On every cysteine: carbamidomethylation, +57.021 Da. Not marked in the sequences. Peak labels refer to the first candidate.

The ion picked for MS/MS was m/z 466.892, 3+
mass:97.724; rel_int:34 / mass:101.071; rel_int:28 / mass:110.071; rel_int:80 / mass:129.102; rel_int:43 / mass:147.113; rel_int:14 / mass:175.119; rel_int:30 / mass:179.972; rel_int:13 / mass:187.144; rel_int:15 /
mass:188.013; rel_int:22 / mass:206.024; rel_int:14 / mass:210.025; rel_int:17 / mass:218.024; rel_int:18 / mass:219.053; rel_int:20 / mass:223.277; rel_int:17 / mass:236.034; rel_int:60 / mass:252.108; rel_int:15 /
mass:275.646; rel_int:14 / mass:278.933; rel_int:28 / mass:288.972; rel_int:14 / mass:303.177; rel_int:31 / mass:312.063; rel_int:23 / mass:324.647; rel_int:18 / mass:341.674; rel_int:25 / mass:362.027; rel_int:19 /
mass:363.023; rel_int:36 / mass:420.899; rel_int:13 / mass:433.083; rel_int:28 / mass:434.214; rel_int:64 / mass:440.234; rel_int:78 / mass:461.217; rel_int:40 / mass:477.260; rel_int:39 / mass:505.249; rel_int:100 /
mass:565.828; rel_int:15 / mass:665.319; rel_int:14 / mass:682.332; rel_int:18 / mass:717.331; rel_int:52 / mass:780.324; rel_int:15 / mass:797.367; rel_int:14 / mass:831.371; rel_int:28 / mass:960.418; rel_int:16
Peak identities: 175.119 y1 +R | 303.177 y2 +Q | 440.234 y3 +H | 682.332 y5 +NQ | 341.674 y5^2 | 797.367 y6 +D | 434.214 b3 +RYN | 505.249 b4 +A | 717.331 b6 +PD | 831.371 b7 +N | 665.319 y5-NH3 | 780.324 y6-NH3 | 461.217 precursor-NH3^3 | 101.071 imm(Q) | 110.071 imm(H)
Peptide: RYNAPDNQHQR
Probability: 99%
Mods: none | Elemental formula: C57H87N23O19 | Explained intensity: 52% | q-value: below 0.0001 | Precursor neutral mass: 1397.654 Da | Residues the ladder does not order: R1-N3

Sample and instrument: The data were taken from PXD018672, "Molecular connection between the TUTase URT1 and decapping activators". The origin of the sample is Arabidopsis thaliana. For digestion, trypsin was used.